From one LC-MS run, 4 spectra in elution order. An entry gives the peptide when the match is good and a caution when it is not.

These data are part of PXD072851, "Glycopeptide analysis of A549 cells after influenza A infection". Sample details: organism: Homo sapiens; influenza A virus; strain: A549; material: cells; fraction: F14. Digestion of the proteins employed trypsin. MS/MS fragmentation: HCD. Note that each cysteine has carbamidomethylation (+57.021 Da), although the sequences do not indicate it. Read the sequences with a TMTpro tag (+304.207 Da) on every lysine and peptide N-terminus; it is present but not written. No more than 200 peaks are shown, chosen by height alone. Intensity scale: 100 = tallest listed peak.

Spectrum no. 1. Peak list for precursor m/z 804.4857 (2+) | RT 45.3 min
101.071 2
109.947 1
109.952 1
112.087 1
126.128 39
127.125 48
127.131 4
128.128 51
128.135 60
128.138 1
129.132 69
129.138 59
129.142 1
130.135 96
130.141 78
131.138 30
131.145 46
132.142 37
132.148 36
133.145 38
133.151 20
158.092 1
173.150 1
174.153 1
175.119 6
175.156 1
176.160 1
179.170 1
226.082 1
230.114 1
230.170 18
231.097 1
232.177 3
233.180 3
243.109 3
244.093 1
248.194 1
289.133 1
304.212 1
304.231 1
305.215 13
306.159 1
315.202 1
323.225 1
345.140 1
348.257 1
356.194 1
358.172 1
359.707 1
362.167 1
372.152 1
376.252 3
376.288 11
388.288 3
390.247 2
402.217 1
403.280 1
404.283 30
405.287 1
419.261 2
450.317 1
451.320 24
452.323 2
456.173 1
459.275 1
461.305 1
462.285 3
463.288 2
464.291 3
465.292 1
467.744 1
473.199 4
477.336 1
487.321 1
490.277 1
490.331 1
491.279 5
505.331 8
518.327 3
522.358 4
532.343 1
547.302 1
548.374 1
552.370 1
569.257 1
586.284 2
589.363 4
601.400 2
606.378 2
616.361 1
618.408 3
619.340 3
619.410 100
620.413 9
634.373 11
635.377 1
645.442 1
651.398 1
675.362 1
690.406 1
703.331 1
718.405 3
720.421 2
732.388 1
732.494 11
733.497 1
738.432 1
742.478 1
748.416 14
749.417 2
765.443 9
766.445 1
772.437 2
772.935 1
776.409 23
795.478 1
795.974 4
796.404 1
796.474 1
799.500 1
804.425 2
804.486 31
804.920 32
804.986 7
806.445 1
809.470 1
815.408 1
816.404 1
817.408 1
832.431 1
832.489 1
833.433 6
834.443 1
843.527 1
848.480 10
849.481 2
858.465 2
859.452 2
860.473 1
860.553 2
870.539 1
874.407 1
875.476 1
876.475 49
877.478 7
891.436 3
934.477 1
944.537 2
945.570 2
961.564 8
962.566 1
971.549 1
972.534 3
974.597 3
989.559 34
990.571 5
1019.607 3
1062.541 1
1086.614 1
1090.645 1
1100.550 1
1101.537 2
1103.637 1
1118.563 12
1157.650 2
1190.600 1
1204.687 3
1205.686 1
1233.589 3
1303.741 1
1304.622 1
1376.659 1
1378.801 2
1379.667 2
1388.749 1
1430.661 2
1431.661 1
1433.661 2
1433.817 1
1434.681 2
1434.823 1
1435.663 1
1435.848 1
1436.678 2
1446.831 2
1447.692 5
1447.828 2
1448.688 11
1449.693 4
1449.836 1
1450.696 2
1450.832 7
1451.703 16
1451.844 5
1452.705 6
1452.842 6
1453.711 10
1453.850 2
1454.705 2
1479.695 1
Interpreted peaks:
101.071	imm(Q)
126.128	reporter
127.125	reporter
127.131	reporter
128.128	reporter
128.135	reporter
128.138	reporter
129.132	reporter
129.138	reporter
129.142	reporter
130.135	reporter
130.141	reporter
131.138	reporter
131.145	reporter
132.142	reporter
132.148	reporter
133.145	reporter
133.151	reporter
226.082	EN-H2O internal
231.097	TE internal
243.109	NQ internal
244.093	EN internal
305.215	whole tag
345.140	TEN internal
356.194	NQI internal
372.152	ENQ internal
376.288	a1
404.283	b1
405.287	b1 iso1
451.320	y1
452.323	y1 iso1
473.199	TENQ internal
477.336	a2
487.321	b2-H2O
505.331	b2
522.358	y2
601.400	y3-H2O
606.378	a3
616.361	b3-H2O
619.410	y3
620.413	y3 iso1
634.373	b3
635.377	b3 iso1
720.421	a4
732.494	y4
733.497	y4 iso1
748.416	b4
749.417	b4 iso1
795.478	parent-H2O 2+
795.974	parent-NH3 2+
796.474	parent-NH3 2+ iso1
804.486	parent 2+
804.986	parent 2+ iso1
843.527	y5-NH3
848.480	a5
849.481	a5 iso1
858.465	b5-H2O
859.452	b5-NH3
860.553	y5
876.475	b5
877.478	b5 iso1
961.564	a6
962.566	a6 iso1
971.549	b6-H2O
972.534	b6-NH3
974.597	y6
989.559	b6
990.571	b6 iso1
1086.614	b7
1103.637	y7
1157.650	b8
1204.687	y8
1205.686	y8 iso1
Best match: VTENQIPAK [0.99]
Modifications: only the fixed ones
Precursor error: +1.8 ppm
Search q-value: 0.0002
Observed mass: 1606.957 Da

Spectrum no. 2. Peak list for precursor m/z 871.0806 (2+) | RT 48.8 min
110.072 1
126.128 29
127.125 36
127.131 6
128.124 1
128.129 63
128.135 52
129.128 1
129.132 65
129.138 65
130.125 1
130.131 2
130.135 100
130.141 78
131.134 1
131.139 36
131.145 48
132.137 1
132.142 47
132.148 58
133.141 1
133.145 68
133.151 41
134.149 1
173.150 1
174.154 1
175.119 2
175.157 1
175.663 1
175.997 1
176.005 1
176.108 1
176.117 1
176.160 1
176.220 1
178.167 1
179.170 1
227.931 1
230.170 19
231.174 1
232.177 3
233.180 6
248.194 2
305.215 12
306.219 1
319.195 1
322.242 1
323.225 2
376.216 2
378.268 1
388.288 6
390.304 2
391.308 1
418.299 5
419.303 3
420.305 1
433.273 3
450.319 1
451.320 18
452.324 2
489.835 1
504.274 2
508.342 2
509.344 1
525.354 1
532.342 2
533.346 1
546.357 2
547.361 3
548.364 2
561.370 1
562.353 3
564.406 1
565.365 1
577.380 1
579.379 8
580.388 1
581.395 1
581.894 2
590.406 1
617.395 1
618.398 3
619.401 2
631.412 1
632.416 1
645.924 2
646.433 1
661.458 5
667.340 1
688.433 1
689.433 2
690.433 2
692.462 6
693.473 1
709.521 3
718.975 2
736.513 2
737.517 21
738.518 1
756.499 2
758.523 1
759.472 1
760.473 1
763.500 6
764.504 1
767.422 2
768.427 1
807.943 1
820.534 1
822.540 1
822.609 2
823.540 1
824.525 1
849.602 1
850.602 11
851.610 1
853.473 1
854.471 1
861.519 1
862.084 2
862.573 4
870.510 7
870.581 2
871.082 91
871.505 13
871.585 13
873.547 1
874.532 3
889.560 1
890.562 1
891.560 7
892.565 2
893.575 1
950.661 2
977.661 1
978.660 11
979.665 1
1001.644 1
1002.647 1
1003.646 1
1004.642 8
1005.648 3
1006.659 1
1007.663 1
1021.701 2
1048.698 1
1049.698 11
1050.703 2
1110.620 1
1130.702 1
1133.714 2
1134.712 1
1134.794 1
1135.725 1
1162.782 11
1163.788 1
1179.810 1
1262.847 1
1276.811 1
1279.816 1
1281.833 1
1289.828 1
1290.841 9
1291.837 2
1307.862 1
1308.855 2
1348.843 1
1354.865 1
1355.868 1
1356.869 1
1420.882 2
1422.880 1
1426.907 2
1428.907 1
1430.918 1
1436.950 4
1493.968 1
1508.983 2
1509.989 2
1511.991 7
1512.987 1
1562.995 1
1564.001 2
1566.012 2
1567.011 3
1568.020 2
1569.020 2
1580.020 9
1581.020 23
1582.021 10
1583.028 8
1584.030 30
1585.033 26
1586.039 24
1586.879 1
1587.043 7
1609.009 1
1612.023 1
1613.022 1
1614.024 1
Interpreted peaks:
126.128	reporter
127.125	reporter
127.131	reporter
128.124	reporter
128.129	reporter
128.135	reporter
129.128	reporter
129.132	reporter
129.138	reporter
130.131	reporter
130.135	reporter
130.141	reporter
131.134	reporter
131.139	reporter
131.145	reporter
132.137	reporter
132.142	reporter
132.148	reporter
133.141	reporter
133.145	reporter
133.151	reporter
134.149	reporter
305.215	whole tag
306.219	whole tag iso1
451.320	y1
452.324	y1 iso1
525.354	b4 2+
561.370	y2-H2O
562.353	y2-NH3
579.379	y2
580.388	y2 iso1
581.395	y2 iso2
581.894	b5 2+
645.924	b6 2+
692.462	y3
709.521	a1
737.517	b1
738.518	b1 iso1
763.500	y4
764.504	y4 iso1
822.609	a2
850.602	b2
851.610	b2 iso1
862.573	parent-NH3 2+
871.082	parent 2+
871.585	parent 2+ iso1
874.532	y5-NH3
891.560	y5
892.565	y5 iso1
893.575	y5 iso2
950.661	a3
978.660	b3
979.665	b3 iso1
1004.642	y6
1005.648	y6 iso1
1006.659	y6 iso2
1007.663	y6 iso3
1021.701	a4
1049.698	b4
1050.703	b4 iso1
1134.794	a5
1162.782	b5
1163.788	b5 iso1
1262.847	a6
1290.841	b6
1291.837	b6 iso1
Best match: KIQALQK [0.75]; else KLQALQK [0.20]
Observed mass: 1740.147 Da

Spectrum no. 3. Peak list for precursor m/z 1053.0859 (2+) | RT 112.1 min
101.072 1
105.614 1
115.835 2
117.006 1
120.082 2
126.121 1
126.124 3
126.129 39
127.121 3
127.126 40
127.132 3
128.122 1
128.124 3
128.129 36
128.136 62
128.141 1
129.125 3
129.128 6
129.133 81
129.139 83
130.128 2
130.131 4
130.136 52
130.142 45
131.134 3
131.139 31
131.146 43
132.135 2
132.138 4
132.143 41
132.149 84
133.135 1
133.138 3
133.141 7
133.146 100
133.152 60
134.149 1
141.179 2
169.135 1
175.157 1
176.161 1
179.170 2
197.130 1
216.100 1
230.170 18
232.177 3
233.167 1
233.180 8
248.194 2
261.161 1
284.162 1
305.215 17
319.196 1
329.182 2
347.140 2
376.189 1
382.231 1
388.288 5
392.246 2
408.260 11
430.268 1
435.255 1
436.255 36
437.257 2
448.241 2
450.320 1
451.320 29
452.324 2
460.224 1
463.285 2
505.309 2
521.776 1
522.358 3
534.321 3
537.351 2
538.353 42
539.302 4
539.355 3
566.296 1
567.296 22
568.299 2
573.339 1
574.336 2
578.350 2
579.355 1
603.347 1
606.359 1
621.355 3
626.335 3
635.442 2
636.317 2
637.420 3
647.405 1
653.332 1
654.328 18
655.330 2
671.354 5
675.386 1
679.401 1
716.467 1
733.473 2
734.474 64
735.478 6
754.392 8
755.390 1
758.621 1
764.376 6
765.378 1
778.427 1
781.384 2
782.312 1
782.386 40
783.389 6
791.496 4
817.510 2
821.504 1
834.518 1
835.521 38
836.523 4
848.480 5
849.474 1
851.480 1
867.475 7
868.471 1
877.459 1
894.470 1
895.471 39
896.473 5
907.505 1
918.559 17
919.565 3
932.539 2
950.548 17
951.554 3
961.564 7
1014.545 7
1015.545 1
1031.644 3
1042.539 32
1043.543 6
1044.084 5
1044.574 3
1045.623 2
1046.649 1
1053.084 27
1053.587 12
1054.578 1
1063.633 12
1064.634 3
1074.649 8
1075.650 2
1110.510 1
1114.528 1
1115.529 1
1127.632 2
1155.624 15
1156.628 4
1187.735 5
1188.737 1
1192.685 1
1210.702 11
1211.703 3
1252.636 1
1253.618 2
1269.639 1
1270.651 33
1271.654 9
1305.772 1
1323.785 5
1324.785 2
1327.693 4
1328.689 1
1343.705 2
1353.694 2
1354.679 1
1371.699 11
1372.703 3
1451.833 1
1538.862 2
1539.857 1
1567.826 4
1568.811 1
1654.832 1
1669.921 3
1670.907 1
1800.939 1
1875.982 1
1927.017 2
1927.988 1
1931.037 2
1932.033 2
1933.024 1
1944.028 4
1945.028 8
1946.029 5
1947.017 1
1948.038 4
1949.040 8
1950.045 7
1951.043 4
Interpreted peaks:
101.072	imm(Q)
120.082	imm(F)
126.121	reporter
126.124	reporter
126.129	reporter
127.121	reporter
127.126	reporter
127.132	reporter
128.122	reporter
128.124	reporter
128.129	reporter
128.136	reporter
128.141	reporter
129.125	reporter
129.128	reporter
129.133	reporter
129.139	reporter
130.128	reporter
130.131	reporter
130.136	reporter
130.142	reporter
131.134	reporter
131.139	reporter
131.146	reporter
132.135	reporter
132.138	reporter
132.143	reporter
132.149	reporter
133.138	reporter
133.141	reporter
133.146	reporter
133.152	reporter
134.149	reporter
169.135	PV-CO internal
197.130	PV internal
216.100	SQ internal
261.161	LF internal
284.162	PVS internal
305.215	whole tag
329.182	SQL internal
347.140	MSQ internal
376.189	FLD internal
408.260	a1
436.255	b1
437.257	b1 iso1
451.320	y1
452.324	y1 iso1
460.224	MSQL internal
538.353	y2
539.302	a2
539.355	y2 iso1
567.296	b2
568.299	b2 iso1
626.335	a3
636.317	b3-H2O
637.420	y3
654.328	b3
655.330	b3 iso1
716.467	y4-H2O
734.474	y4
735.478	y4 iso1
754.392	a4
755.390	a4 iso1
764.376	b4-H2O
765.378	b4-H2O iso1
782.386	b4
783.389	b4 iso1
817.510	y5-H2O
835.521	y5
836.523	y5 iso1
867.475	a5
868.471	a5 iso1
877.459	b5-H2O
895.471	b5
896.473	b5 iso1
932.539	y6-H2O
950.548	y6
951.554	y6 iso1
1014.545	a6
1015.545	a6 iso1
1042.539	b6
1043.543	b6 iso1
1044.084	parent-H2O 2+
1045.623	y7-H2O
1053.084	parent 2+
1053.587	parent 2+ iso1
1063.633	y7
1064.634	y7 iso1
1127.632	a7
1155.624	b7
1156.628	b7 iso1
1192.685	y8-H2O
1210.702	y8
1211.703	y8 iso1
1252.636	b8-H2O
1253.618	b8-NH3
1270.651	b8
1271.654	b8 iso1
1305.772	y9-H2O
1323.785	y9
1324.785	y9 iso1
1343.705	a9
1353.694	b9-H2O
1354.679	b9-NH3
1371.699	b9
1372.703	b9 iso1
1451.833	y10
1567.826	b11
1669.921	y12
Best match: MMSQLFLDTPVSK [0.99]
Modifications: only the fixed ones
Precursor error: +0.7 ppm
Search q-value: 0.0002
Observed mass: 2104.157 Da

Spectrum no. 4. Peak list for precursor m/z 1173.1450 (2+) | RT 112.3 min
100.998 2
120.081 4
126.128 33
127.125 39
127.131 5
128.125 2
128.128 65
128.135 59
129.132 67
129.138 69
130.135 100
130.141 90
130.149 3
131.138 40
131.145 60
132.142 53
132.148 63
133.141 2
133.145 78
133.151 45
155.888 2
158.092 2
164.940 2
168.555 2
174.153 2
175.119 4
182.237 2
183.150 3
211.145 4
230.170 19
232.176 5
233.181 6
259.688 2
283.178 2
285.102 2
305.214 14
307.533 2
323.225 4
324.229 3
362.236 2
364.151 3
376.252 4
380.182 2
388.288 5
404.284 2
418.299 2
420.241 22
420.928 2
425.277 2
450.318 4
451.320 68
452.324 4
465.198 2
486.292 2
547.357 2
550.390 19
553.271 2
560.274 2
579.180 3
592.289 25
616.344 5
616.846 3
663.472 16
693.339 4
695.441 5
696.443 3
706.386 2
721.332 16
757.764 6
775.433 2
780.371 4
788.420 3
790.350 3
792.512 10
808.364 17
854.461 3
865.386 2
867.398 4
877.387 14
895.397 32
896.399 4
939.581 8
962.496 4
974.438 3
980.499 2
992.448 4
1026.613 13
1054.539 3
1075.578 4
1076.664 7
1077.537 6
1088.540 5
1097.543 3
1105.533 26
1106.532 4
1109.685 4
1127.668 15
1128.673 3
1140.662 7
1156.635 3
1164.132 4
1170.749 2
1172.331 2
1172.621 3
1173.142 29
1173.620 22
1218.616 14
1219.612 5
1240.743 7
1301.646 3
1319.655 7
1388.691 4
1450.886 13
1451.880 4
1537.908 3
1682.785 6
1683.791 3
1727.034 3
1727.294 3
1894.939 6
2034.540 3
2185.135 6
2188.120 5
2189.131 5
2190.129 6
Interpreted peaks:
120.081	imm(F)
126.128	reporter
127.125	reporter
127.131	reporter
128.125	reporter
128.128	reporter
128.135	reporter
129.132	reporter
129.138	reporter
130.135	reporter
130.141	reporter
130.149	reporter
131.138	reporter
131.145	reporter
132.142	reporter
132.148	reporter
133.141	reporter
133.145	reporter
133.151	reporter
183.150	PI-CO internal
211.145	PI internal
305.214	whole tag
324.229	PIL internal
364.151	SFE internal
420.241	b1
425.277	PILT internal
451.320	y1
452.324	y1 iso1
465.198	TSFE internal
550.390	y2
592.289	b3
663.472	y3
693.339	a4
721.332	b4
780.371	a5
790.350	b5-H2O
792.512	y4
808.364	b5
867.398	a6
877.387	b6-H2O
895.397	b6
896.399	b6 iso1
939.581	y5
974.438	b7-H2O
992.448	b7
1026.613	y6
1077.537	a8
1105.533	b8
1106.532	b8 iso1
1127.668	y7
1128.673	y7 iso1
1164.132	parent-H2O 2+
1173.142	parent 2+
1218.616	b9
1219.612	b9 iso1
1240.743	y8
1301.646	b10-H2O
1319.655	b10
1388.691	b11-H2O
1450.886	y10
1451.880	y10 iso1
1537.908	y11
Best match: DGDESSPILTSFELVK [0.99]
Modifications: only the fixed ones
Precursor error: +4.1 ppm
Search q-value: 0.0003
Observed mass: 2344.275 Da